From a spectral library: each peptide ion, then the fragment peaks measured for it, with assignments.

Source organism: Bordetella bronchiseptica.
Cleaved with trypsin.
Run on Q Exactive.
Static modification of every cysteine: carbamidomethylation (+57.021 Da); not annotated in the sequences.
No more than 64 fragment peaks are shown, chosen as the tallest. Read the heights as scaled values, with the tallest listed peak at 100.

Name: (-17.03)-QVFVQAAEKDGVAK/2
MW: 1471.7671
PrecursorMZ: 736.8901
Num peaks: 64
101.071 18 immonium Q
102.055 9 immonium E
103.054 6
104.053 6
104.405 6
104.414 14
110.071 25
115.086 7
119.049 6
120.081 100 immonium F
129.102 42 y1-H2O
130.065 9
130.086 16 y1-NH3
133.043 9
136.076 26
143.118 10
147.113 22 y1
155.081 8
159.076 7
159.091 6
166.052 8
169.097 8
171.112 6
171.149 7
173.128 21
175.119 34
185.165 8
186.089 8
197.128 7
199.071 7
200.103 13
201.123 19 y2-NH3
213.159 7
218.149 15 y2
219.150 9
228.133 10 int(GVA)
235.074 8
240.132 6
249.124 10
263.106 45
327.202 10
358.175 18 b3
374.239 12 y4
414.793 6
417.660 10
429.248 12 a4
457.244 12 b4
475.219 6
489.265 15 y5
490.262 6
627.381 8
656.341 8 b6
671.332 8
692.363 7
714.322 6
773.379 11
817.438 10 y8
837.514 7
888.471 16 y9
898.718 6
954.507 12
1016.529 7 y10
1115.636 6
1311.546 6
P(correct): 0.99

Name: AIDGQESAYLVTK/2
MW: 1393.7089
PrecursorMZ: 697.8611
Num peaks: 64
101.072 20 immonium Q
102.056 15 immonium E
104.439 7
104.446 7
110.072 48
112.087 6
120.081 36
127.087 5
129.066 7
129.103 34 y1-H2O
130.066 9
130.087 18 y1-NH3
136.076 43 immonium Y
143.118 9
145.061 7
147.113 27 y1
157.134 100 a2
159.092 7
166.062 6
171.113 8
173.057 16
173.092 8
173.129 5
175.119 33
183.150 6
185.129 32 b2
186.088 12
187.144 5
190.082 6
197.129 7
201.124 7
204.134 6
207.113 13
215.139 7
233.165 17
235.107 29
242.149 5
244.129 5
248.160 15 y2
251.150 13
261.160 17
272.125 8
300.157 7 b3
301.114 10 int(DGQ)
306.146 21
347.228 8 y3
417.787 6
419.232 5
460.313 11 y4
462.268 8
563.310 6
588.312 15
623.375 11 y5
650.348 26
721.384 10
781.441 11 y7
835.431 6
863.411 12
910.491 11 y8
962.481 5
976.499 10
1089.578 6
1095.570 6 y10
1210.588 12 y11
P(correct): 0.99

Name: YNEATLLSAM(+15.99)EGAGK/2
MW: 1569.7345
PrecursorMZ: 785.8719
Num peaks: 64
100.076 16
101.072 23
102.056 26 immonium E
110.072 38
115.087 11
120.081 24
129.103 63 y1-H2O
130.087 13 y1-NH3
136.076 100 immonium Y
145.098 15
147.113 28 y1
155.082 18
157.134 12
169.134 71
173.092 15
175.119 51
185.092 11
187.073 10
197.128 34
199.109 14
201.123 15
204.135 16 y2
211.145 10
213.087 10
215.140 35
216.098 19
226.081 11
227.103 10
233.092 15
243.134 32
244.093 31
261.088 15 b2-NH3
278.114 36 b2
284.125 18
298.140 14
315.131 18 int(NEA)
332.195 11 y4
357.250 19
369.177 56
390.128 16 b3-NH3
407.155 23 b3
461.236 12 y5
489.280 17
571.344 11
605.366 17
702.343 20 y8-CH4SO
734.407 12
746.376 10
766.337 32 y8
815.417 21
818.419 11
861.457 30
879.417 22 y9
932.493 15
945.477 13 b9-H2O
958.499 53
992.503 11 y10
1029.552 12 y11-CH4SO
1093.547 12 y11
1100.601 10 y12-CH4SO
1130.539 30
1191.588 9
1229.624 15
1360.658 9
P(correct): 0.99

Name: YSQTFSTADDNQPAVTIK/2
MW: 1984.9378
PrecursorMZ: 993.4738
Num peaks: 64
101.071 72 immonium Q
120.081 22 immonium F
129.102 11 y1-H2O
130.086 14 y1-NH3
136.075 73 immonium Y
147.112 36 y1
169.097 13 int(PA)
185.092 10
187.144 12 int(TI-CO)
202.118 6 int(QT-CO)
212.102 27 int(QT-H2O)
213.087 10
215.138 5 int(TI)
216.097 19 int(SQ)
221.128 14 int(TF-CO)
223.107 13 a2
230.113 16 int(QT)
231.113 6 int(TF-H2O)
233.091 8 b2-H2O
249.123 14 int(TF)
251.102 14 b2
260.196 15 y2
268.165 12 int(PAV)
282.107 8
299.134 31 int(SQT-H2O)
317.145 15 int(SQT)
342.143 5
351.202 18
361.150 26 b3-H2O
361.243 61 y3
369.212 16 int(PAVT)
379.159 13 b3
394.173 5
429.176 5
435.187 6
446.205 11
460.312 16 y4
462.196 28 b4-H2O
464.209 5
464.286 10
473.161 6 int(DDNQ)
480.206 16 b4
482.296 6 int(PAVTI)
531.349 5 y5
544.198 6
564.247 6
581.273 5
582.260 6
599.284 5
609.266 9 b5-H2O
628.401 100 y6
645.244 5
715.254 5
732.277 9
739.433 8 y7-NH3
870.503 15 y8
985.531 15 y9
1100.555 22 y10
1171.593 26 y11
1272.642 22 y12
1342.651 5 y13-NH3
1359.674 41 y13
1506.738 17 y14
1607.789 12 y15
P(correct): 0.99

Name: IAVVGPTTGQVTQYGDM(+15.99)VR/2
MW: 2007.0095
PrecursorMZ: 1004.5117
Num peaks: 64
104.381 9
104.387 4
110.072 4
120.081 10
127.087 8 int(GP-CO)
129.102 6
155.082 8 int(GP)
157.134 15 a2
171.113 13 int(AV)
171.149 9 int(VV-CO)
175.119 17 y1
181.098 5 int(PT-H2O)
185.129 100 b2
199.107 7 int(PT)
199.145 5 int(VV)
238.118 8 int(GPT-H2O)
239.175 19
242.149 7
256.129 10 int(GPT)
256.165 4 int(VVG)
270.181 13 int(AVV)
274.186 4 y2
282.144 5
284.197 70 b3
313.222 6
321.156 6
327.203 12 int(AVVG)
337.188 6
339.166 6
341.219 14
355.270 7
357.178 5 int(GPTT)
357.223 9 y3-CH4SO
417.557 4
421.222 13 y3
485.231 4 int(PTTGQ)
529.272 4 y5-CH4SO
593.271 17 y5
623.318 4
630.339 4
641.324 4
692.335 9 y6-CH4SO
756.334 14 y6
757.324 6
784.867 5 y14^2+
820.398 4 y7-CH4SO
884.394 10 y7
921.434 15
985.443 39 y8
1020.503 8 y9-CH4SO
1084.509 15 y9
1205.588 17 y11-CH4SO
1212.575 6 y10
1269.590 21 y11
1306.642 8 y12-CH4SO
1370.630 7 y12
1471.679 6 y13
1504.735 19 y14-CH4SO
1561.763 25 y15-CH4SO
1568.732 15 y14
1569.707 13
1625.756 23 y15
1660.826 7 y16-CH4SO
1724.820 5 y16
P(correct): 0.99